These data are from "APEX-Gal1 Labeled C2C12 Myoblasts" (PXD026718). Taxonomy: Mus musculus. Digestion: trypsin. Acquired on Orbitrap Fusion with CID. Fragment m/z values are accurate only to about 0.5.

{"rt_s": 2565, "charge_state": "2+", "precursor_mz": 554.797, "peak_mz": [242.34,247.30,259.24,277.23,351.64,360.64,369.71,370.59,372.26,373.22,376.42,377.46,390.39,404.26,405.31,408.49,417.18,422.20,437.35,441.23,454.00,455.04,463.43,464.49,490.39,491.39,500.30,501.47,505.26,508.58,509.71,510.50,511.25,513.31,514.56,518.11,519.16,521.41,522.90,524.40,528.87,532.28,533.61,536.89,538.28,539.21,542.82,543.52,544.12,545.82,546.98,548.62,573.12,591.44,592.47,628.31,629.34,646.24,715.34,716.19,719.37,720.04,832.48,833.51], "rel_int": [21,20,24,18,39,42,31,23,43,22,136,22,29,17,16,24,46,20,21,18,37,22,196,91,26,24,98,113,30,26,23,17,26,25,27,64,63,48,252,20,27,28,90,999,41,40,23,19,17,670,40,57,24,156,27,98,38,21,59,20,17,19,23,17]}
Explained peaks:
- y(1), 376.42
- y(2), 463.43
- y(3), 591.44
- b(3), 390.39
- b(5), 646.24
- b(2)-H2O, 259.24
- b(3)-H2O, 372.26
- b(4)-H2O, 500.30
- b(4)-NH3, 501.47
- b(5)-H2O, 628.31
- b(6)-H2O, 715.34
- p-H2O^2, 545.82
- y(1) iso1, 377.46
- y(3) iso1, 592.47
- b(6)-H2O iso1, 716.19
Ranked matches:
#1 EM[Oxidation]LQQSK[TMT6plex] 99%
Matched intensity: 39%; Backbone bonds with an ion: 4 of 6; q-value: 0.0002; Observed mass: 1107.579 Da